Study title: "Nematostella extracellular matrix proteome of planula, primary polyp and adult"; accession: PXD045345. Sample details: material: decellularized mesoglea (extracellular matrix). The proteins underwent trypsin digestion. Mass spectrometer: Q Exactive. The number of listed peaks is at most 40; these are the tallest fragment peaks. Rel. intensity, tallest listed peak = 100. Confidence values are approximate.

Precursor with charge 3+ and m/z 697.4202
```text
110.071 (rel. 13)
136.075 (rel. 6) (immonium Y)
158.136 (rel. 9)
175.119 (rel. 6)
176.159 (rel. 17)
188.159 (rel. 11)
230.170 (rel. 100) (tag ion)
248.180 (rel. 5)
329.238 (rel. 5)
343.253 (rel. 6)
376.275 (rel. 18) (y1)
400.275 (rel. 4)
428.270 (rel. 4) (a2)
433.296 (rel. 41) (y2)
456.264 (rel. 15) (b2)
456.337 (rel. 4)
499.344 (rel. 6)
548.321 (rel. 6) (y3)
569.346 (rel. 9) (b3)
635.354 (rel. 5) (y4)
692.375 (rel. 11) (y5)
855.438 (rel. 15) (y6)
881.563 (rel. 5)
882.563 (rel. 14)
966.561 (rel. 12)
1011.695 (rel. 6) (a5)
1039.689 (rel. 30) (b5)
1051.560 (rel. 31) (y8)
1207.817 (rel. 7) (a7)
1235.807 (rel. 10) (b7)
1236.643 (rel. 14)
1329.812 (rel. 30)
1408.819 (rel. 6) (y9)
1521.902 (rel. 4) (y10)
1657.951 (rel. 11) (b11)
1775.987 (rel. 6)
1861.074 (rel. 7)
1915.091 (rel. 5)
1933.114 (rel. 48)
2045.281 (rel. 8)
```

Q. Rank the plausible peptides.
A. [+229.1629]-PEILK[+229.1629]PVYGSDGK[+229.1629]
Confidence in the match: confident

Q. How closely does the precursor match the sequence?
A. The calculated m/z equals 697.4203; accordingly, the error equals -0.2 ppm.

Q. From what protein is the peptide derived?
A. Kazal-like domain-containing protein (NEMVEDRAFT_v1g107329, A7S7C5), residues 121 to 133 (other genes whose proteins hold it: 1).

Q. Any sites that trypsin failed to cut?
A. No, none.